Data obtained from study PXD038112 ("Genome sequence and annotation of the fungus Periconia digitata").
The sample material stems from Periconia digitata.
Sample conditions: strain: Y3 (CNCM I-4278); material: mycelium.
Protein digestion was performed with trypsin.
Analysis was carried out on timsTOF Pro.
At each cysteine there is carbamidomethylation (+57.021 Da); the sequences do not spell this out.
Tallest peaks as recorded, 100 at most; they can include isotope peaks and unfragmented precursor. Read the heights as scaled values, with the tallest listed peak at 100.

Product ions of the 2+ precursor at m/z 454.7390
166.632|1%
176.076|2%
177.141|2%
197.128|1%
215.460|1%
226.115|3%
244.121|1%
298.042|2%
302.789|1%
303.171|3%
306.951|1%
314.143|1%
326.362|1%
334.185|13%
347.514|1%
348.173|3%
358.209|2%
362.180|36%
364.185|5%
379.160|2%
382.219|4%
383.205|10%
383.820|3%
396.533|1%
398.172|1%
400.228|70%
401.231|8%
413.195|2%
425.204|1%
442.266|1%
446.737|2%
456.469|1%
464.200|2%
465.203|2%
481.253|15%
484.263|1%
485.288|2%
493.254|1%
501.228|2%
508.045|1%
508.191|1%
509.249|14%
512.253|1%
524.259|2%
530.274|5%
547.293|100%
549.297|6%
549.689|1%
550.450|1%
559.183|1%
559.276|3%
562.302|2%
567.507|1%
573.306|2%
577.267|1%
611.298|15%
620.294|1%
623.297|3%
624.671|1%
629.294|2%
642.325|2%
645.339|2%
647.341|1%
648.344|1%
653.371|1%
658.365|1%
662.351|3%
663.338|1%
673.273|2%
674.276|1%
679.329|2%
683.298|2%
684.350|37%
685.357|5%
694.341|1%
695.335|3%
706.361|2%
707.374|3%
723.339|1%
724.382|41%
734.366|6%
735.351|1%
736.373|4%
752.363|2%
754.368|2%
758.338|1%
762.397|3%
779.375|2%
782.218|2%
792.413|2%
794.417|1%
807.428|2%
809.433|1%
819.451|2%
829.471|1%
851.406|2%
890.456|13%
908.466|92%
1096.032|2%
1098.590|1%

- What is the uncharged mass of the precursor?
  (m/z − 1.00728) × 2 = 907.463 Da.

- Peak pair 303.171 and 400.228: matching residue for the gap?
  Measured gap 97.057 versus residue mass 97.053: a match to proline (P).

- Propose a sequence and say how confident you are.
  (-17.03)-QIHFPQR (highly likely)

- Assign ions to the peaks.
  197.128 a2; 226.115 internal PQ; 303.171 y2; 334.185 a3; 362.180 b3; 382.219 y3-H2O; 383.205 y3-NH3; 400.228 y3; 401.231 y3 iso1; 481.253 a4; 509.249 b4; 530.274 y4-NH3; 547.293 y4; 684.350 y5; 685.357 y5 iso1; 706.361 a6; 734.366 b6; 908.466 precursor

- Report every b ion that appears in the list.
  b3, b4 and b6.

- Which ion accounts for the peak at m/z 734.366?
  m/z 734.366 represents b6, namely the first 6 residues (QIHFPQ), charge 1+.

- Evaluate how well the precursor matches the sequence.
  Against the calculated m/z of 454.7405, the error is -3.3 ppm.

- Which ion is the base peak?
  It is y4 at m/z 547.293: the last 4 residues (FPQR), charge 1+.